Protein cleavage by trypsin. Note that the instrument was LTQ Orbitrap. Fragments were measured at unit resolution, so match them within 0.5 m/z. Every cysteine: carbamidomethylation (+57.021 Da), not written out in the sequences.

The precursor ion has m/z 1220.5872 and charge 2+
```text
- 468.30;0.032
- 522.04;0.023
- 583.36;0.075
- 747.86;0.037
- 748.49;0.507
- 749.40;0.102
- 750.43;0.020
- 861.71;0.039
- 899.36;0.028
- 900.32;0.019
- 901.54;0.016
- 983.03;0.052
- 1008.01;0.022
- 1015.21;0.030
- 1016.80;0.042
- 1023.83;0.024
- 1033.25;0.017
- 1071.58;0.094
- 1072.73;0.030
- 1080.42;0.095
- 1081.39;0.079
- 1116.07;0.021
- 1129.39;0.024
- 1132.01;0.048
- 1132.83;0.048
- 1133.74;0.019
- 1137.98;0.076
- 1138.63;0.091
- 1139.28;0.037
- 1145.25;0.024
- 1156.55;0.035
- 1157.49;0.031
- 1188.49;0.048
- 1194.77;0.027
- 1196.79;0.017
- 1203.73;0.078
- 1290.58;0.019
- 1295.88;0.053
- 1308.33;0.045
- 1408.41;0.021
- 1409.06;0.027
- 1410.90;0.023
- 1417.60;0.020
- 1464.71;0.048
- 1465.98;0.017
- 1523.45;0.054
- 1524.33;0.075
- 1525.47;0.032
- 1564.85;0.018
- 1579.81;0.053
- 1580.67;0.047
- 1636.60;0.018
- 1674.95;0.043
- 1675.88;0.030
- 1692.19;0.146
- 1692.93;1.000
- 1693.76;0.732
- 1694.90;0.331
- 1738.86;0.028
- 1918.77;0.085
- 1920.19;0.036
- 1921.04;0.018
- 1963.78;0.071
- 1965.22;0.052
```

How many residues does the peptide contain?
It contains 21 residues.

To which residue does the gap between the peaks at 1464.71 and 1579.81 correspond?
They sit 115.10 apart, and that matches aspartate (D) (residue mass 115.03).

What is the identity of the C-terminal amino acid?
F, that is, phenylalanine.

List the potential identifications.
GAFSNPETLDLYRDIPELQDF (almost certain, 99%)

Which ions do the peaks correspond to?
748.49 y6; 1132.83 y9 +RDI; 1295.88 y10 +Y; 1156.55 y19(2+); 1464.71 b13; 1579.81 b14 +D; 1692.93 b15 +I; 1918.77 b17 +PE; 1080.42 b19(2+) +LQ; 899.36 b9-H2O; 1290.58 b12-H2O; 1674.95 b15-H2O; 1071.58 b19-H2O(2+); 749.40 y6 iso1; 900.32 b9-H2O iso1; 1133.74 y9 iso1; 1580.67 b14 iso1; 1693.76 b15 iso1

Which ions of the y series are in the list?
y6, y9, y10 and y19.

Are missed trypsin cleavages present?
Missed cleavages: 1; C-terminal to R13.

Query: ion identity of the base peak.
The ion at m/z 1692.93 is b15, corresponding to the first 15 residues (GAFSNPETLDLYRDI), charge 1+.